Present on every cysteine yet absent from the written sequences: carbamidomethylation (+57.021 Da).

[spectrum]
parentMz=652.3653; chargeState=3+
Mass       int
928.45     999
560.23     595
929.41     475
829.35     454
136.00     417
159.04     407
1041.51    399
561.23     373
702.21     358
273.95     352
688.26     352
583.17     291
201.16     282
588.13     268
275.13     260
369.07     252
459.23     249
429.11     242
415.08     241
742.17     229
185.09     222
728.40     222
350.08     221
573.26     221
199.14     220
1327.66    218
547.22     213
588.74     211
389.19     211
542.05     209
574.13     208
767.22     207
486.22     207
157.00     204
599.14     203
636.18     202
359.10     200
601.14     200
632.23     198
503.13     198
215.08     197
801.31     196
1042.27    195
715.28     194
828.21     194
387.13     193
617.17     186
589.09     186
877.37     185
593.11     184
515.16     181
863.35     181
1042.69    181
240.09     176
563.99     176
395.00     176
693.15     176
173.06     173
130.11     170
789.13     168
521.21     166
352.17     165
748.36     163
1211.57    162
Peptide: ISDAIEDGLIVQNQAIKK (almost certain, 99%)
Modifications: none | Elemental formula: C85H147N23O29 | Error: +0.3 ppm | Matched intensity: 30% | Bonds covered: 10 of 17 | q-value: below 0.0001 | From protein: 2,3-bisphosphoglycerate-independent phosphoglycerate mutase (gpmI, Q117D6) | Residues: 85-102 | Species: Trichodesmium erythraeum | Measured neutral mass: 1954.074 Da | Residues whose order the peaks leave open: I1-S2, D3-A4, E6-D7, Q12-Q14, A15-I16
Peak labels: 173.06 [a2], 201.16 [b2], 275.13 [y2], 359.10 [a4], 369.07 [b4-H2O], 387.13 [b4], 459.23 [y4], 521.21 [y9²⁺], 563.99 [b11²⁺], 728.40 [y13²⁺], 801.31 [b8], 829.35 [y7], 928.45 [y8], 929.41 [y8 13C], 1041.51 [y9], 1211.57 [y11]

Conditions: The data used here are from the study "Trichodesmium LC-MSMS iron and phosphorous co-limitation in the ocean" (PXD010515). Origin (species): Trichodesmium erythraeum IMS101. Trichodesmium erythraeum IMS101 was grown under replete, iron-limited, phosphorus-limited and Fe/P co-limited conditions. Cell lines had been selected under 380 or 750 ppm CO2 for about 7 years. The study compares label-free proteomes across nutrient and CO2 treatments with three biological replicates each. Conditions of this sample: strain: IMS101. The enzyme used for digestion was trypsin. The peptides were measured on Orbitrap Fusion. Fragment tolerance: 0.5 m/z.